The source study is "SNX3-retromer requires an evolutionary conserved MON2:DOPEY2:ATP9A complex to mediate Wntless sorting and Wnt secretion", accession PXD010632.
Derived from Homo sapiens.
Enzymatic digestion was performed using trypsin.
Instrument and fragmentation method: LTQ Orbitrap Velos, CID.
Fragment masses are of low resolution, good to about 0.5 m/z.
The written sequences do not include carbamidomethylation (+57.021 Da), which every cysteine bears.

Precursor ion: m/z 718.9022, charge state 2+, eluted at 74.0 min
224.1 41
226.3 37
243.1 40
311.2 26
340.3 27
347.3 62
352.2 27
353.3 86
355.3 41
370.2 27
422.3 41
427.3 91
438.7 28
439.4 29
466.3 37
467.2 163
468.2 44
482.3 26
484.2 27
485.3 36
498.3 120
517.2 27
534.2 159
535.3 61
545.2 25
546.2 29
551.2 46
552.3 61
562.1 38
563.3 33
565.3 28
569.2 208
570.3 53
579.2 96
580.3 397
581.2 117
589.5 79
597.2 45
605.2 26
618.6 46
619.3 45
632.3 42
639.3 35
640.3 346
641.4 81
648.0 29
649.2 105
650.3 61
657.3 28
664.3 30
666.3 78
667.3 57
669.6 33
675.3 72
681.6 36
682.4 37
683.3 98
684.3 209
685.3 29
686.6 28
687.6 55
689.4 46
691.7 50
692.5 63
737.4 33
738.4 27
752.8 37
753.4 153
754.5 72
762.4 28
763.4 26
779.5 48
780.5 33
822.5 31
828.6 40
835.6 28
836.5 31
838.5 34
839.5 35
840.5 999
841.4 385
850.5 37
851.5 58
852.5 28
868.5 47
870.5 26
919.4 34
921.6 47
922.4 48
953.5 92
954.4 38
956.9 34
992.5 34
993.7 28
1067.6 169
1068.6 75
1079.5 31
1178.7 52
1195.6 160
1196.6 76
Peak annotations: 224.1 = b(2)-H2O, 226.3 = y(2), 340.3 = y(4), 352.2 = b(3)-H2O, 353.3 = b(3)-NH3, 370.2 = b(3), 427.3 = y(5), 466.3 = b(4)-H2O, 467.2 = b(4)-NH3, 468.2 = b(4)-NH3 isotope, 484.2 = b(4), 498.3 = y(6), 534.2 = y(12)++, 552.3 = y(7)-NH3, 569.2 = y(7), 570.3 = y(7) isotope, 579.2 = b(5)-H2O, 580.3 = b(5)-NH3, 581.2 = b(5)-NH3 isotope, 597.2 = b(5), 640.3 = y(8), 641.4 = y(8) isotope, 666.3 = b(6)-H2O, 684.3 = b(6), 685.3 = b(6) isotope, 753.4 = y(9), 754.5 = y(9) isotope, 779.5 = b(7)-H2O, 822.5 = y(10)-H2O, 840.5 = y(10), 841.4 = y(10) isotope, 850.5 = b(8)-H2O, 868.5 = b(8), 922.4 = b(9)-NH3, 953.5 = y(11), 954.4 = y(11) isotope, 992.5 = b(10)-H2O, 1067.6 = y(12), 1068.6 = y(12) isotope, 1079.5 = b(11)-H2O, 1195.6 = y(13), 1196.6 = y(13) isotope
Candidate: QLQNISLAAASGGAK[Label:13C(6)15N(2)] (confidence 0.99)
Mods: a heavy SILAC label on K15; Chemical formula: C54[13C]6H105N17[15N]2O21; Precursor error: +1.7 ppm; Intensity explained: 68%; Bond coverage: 11 of 14; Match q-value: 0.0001; Organism: Homo sapiens; Precursor neutral mass: 1435.790 Da